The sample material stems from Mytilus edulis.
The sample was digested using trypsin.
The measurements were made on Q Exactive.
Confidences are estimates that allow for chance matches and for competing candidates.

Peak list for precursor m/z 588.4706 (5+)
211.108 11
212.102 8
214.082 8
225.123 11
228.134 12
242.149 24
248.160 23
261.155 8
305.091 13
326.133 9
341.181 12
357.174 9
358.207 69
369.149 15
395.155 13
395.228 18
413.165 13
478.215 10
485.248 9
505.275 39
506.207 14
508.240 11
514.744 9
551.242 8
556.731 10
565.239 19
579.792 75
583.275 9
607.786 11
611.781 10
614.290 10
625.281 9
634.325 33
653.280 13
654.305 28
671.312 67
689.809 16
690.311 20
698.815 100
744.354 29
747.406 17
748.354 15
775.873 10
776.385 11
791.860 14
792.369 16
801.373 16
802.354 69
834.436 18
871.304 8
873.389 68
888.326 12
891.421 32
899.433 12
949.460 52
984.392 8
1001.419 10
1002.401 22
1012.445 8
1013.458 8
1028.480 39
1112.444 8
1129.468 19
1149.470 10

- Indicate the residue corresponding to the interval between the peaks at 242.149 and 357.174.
  Observed 115.025, residue mass 115.027, matched to aspartate (D).

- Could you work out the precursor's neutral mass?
  2937.317 Da, the result of (m/z minus 1.00728) times 5.

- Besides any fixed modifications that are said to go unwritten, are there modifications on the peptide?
  No modification to report.

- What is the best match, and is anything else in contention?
  #1 LQDNEDDKGNINSVSSGHHFYGEFTK, 99%

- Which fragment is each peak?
  y2 at 248.160, y3 at 395.228, y6 at 744.354, y7 at 891.421, y8 at 1028.480, y8++ at 514.744, y9++ at 583.275, y10++ at 611.781, y12++ at 698.815, y13++ at 748.354, y14++ at 791.860, b2 at 242.149, b3 at 357.174, b10 at 1129.468, b10++ at 565.239, y12-H2O++ at 689.809, b2-NH3 at 225.123, b10-NH3 at 1112.444, b10-NH3++ at 556.731, internal-SSGH at 369.149, y12-H2O++ isotope at 690.311, y14++ isotope at 792.369